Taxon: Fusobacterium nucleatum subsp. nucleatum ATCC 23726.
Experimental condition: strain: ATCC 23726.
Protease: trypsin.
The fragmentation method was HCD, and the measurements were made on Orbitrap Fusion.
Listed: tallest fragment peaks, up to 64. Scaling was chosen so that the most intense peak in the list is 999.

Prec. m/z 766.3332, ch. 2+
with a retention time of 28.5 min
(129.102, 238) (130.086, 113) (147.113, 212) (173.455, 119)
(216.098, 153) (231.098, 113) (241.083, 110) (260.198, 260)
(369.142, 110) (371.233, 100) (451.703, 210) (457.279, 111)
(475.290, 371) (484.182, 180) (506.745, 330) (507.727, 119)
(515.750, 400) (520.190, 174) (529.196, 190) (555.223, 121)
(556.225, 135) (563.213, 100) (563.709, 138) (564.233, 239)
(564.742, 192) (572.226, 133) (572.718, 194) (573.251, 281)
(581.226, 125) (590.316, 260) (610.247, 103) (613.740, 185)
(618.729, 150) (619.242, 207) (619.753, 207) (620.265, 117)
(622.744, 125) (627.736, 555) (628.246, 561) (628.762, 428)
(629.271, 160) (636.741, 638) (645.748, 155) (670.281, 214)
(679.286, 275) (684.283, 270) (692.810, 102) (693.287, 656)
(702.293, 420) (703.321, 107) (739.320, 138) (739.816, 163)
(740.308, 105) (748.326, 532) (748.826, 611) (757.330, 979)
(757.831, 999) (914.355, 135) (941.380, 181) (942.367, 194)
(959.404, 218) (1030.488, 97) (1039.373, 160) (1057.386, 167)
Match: none found
Observed mass: 1530.652 Da